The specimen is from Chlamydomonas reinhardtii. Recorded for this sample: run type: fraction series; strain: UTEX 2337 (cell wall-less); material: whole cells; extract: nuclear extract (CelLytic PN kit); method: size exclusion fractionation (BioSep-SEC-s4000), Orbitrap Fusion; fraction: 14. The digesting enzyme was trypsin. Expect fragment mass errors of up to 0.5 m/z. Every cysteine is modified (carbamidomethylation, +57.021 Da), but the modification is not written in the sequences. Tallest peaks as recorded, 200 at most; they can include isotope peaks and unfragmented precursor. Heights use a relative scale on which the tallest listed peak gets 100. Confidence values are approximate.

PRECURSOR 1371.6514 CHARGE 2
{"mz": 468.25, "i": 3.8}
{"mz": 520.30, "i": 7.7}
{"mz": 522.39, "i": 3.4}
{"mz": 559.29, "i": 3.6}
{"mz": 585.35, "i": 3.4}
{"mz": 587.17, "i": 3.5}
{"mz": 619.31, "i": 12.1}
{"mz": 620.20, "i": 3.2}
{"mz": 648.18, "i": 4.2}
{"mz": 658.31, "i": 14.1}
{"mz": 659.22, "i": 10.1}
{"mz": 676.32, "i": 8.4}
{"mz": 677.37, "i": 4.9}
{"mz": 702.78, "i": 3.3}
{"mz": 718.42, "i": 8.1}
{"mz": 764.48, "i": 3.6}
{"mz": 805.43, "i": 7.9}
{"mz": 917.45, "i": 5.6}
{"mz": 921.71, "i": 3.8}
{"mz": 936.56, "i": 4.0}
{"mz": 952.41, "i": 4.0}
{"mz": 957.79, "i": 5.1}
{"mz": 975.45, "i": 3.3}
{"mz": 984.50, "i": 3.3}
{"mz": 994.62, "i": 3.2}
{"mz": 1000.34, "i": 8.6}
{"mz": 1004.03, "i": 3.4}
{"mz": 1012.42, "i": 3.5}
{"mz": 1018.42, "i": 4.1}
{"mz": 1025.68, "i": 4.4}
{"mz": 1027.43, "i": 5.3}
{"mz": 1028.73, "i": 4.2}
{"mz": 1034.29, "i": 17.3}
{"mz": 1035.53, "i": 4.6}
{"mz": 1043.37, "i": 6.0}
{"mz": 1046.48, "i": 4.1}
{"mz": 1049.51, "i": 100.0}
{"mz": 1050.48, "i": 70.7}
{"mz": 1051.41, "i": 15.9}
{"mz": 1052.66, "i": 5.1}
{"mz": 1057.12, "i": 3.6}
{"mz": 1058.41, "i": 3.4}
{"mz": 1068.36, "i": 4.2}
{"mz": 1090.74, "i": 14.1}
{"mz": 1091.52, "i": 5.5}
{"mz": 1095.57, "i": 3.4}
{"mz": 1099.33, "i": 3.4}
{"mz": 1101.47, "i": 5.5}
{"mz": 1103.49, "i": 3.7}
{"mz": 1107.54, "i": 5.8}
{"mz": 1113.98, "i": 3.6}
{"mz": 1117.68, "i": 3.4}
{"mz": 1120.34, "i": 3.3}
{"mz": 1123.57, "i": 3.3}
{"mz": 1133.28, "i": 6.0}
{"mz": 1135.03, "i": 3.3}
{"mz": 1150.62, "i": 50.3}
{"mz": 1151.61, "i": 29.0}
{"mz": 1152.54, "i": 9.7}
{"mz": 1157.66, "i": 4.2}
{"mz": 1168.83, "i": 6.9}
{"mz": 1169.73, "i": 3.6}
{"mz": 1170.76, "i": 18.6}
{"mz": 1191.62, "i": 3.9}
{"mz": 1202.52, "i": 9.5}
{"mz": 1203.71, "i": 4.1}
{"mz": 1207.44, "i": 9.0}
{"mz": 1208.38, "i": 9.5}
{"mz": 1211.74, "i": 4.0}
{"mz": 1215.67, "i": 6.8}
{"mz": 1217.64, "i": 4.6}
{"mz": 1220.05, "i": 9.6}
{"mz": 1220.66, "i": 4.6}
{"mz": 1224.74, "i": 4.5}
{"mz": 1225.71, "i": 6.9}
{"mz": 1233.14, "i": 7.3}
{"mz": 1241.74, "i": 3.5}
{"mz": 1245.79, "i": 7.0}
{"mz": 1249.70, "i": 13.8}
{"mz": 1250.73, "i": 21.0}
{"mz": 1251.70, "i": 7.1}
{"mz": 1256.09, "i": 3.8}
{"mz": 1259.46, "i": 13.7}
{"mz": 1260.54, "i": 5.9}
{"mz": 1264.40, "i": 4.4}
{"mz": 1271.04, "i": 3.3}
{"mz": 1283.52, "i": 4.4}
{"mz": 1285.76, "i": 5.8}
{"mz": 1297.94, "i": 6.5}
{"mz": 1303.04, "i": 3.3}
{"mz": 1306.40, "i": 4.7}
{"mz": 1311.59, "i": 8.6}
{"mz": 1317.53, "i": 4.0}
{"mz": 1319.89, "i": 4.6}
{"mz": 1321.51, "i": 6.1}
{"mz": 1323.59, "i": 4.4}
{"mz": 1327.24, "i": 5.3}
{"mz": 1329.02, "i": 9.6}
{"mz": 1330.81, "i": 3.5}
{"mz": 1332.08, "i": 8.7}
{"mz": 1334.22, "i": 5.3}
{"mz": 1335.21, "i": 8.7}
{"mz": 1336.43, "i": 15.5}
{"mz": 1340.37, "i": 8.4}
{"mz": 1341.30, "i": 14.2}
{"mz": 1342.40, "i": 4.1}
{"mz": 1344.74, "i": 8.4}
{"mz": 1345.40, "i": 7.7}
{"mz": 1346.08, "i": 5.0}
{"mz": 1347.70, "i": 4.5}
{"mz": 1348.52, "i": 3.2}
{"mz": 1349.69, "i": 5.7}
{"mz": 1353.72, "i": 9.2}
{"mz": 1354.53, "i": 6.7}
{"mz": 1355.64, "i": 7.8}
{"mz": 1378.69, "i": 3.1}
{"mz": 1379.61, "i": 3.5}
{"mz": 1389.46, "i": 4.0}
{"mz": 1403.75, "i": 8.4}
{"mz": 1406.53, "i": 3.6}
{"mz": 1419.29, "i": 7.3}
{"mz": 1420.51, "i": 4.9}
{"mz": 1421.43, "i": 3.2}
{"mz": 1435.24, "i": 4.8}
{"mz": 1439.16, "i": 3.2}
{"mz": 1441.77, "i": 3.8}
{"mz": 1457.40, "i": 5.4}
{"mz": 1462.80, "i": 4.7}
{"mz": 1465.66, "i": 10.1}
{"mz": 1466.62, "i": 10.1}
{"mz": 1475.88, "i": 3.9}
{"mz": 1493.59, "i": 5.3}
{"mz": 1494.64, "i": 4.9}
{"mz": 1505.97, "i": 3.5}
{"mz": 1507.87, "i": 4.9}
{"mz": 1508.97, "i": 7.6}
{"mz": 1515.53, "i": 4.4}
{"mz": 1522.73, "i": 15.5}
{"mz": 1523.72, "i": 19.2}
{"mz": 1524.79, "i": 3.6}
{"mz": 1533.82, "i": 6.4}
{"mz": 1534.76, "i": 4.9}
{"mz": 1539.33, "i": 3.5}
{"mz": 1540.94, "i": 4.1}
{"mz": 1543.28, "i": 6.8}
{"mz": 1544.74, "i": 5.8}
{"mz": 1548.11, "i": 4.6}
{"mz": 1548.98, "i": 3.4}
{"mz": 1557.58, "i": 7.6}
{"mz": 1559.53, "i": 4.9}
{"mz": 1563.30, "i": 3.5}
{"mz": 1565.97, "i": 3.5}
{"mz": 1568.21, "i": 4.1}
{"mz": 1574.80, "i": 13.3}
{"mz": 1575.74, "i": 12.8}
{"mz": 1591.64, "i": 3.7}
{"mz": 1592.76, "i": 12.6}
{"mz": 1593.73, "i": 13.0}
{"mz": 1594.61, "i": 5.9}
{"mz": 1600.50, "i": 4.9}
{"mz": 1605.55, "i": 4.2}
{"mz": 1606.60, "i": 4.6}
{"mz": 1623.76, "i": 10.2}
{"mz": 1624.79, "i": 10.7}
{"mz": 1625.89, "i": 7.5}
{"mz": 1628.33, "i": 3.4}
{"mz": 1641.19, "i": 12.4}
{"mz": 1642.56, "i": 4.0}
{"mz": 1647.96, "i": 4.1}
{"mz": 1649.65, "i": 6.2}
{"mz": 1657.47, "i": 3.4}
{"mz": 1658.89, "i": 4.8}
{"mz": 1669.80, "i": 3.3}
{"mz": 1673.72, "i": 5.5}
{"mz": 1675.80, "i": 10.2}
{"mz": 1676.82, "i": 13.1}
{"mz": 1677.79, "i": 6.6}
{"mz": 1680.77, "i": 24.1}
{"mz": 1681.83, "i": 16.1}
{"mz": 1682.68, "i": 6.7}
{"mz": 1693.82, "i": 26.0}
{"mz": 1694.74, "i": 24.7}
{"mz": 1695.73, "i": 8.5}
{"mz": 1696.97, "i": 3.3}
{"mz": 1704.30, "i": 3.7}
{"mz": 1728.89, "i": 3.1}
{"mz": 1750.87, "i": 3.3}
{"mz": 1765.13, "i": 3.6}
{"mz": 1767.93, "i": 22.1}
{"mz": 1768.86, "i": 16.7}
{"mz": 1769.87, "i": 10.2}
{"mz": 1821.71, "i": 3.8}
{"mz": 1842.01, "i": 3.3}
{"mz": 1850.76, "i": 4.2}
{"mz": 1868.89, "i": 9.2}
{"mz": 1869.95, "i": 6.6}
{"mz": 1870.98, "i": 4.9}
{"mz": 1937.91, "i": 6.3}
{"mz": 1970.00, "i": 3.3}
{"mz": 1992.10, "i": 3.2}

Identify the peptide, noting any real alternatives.
ATMVCIPTTSGTGSEVTPFSVVTDER
How sure: 0.99
Alternative assignments: none found

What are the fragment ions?
520.30: y4, 619.31: y5, 620.20: y5 isotope, 658.31: b6-H2O, 676.32: b6, 677.37: b6 isotope, 718.42: y6, 805.43: y7, 975.45: b9, 1034.29: y20²⁺, 1049.51: y9, 1050.48: y9 isotope, 1090.74: y21²⁺, 1101.47: b11-H2O, 1150.62: y10, 1151.61: y10 isotope, 1170.76: y22²⁺, 1202.52: b12-H2O, 1203.71: b12-H2O isotope, 1220.05: y23²⁺, 1220.66: b12, 1249.70: y11, 1336.43: y25²⁺, 1378.69: y12, 1465.66: y13, 1466.62: y13 isotope, 1522.73: y14, 1574.80: b16-H2O, 1575.74: b16-H2O isotope, 1592.76: b16, 1593.73: b16 isotope, 1623.76: y15, 1624.79: y15 isotope, 1675.80: b17-H2O, 1680.77: y16, 1681.83: y16 isotope, 1693.82: b17, 1694.74: b17 isotope, 1750.87: y17-NH3, 1767.93: y17, 1768.86: y17 isotope, 1868.89: y18, 1869.95: y18 isotope, 1937.91: b19, 1970.00: y19

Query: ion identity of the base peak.
The signal at m/z 1049.51 is annotated y9: the last 9 residues (PFSVVTDER), charge 1+.